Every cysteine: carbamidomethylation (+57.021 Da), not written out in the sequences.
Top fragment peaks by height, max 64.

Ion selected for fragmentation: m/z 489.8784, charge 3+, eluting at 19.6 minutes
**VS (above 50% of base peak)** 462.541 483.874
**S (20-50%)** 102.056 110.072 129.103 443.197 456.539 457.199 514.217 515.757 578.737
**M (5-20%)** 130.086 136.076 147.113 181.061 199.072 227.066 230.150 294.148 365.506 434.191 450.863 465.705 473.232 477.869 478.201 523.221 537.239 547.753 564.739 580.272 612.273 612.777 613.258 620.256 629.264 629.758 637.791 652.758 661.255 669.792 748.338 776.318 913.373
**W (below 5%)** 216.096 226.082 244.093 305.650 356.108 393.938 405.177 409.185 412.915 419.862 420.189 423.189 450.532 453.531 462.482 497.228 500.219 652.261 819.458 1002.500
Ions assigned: 147.113 y1; 294.148 y2; 423.189 y3; 537.239 y4; 497.228 y7++; 547.753 y8++; 365.506 y8+++; 612.273 y9++; 669.792 y10++; 523.221 b8++; 661.255 b10++; 129.103 y1-H2O; 130.086 y1-NH3; 230.150 y2-CH4SO; 405.177 y3-H2O; 473.232 y4-CH4SO; 515.757 y8-CH4SO++; 637.791 y10-CH4SO++; 227.066 b2-H2O; 356.108 b3-H2O; 613.258 b5-H2O; 776.318 b6-H2O; 913.373 b7-H2O; 457.199 b7-H2O++; 514.217 b8-H2O++; 578.737 b9-H2O++; 652.261 b10-H2O++; 652.758 b10-NH3++; 102.056 a1; 483.874 prec-H2O+++; 216.096 internal-NE-CO; 226.082 internal-NE-H2O; 244.093 internal-NE; 110.072 imm. H; 136.076 imm. Y; 612.777 y9++ iso1
Candidate peptides:
1) EDETRYHNEM(+15.99)K | secure
Modified residues: oxidation on M10 | Molecular formula: C59H90N18O24S | Precursor error: +2.6 ppm | Explained intensity: 64% | Protein: Transcription factor A, mitochondrial (TFAM, Q00059)

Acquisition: In terms of species, the sample is from Homo sapiens. The sample: material: colorectal tissue, microdissected cells (FFPE); clinical group: adenoma. Digest: trypsin. The fragments were produced by HCD.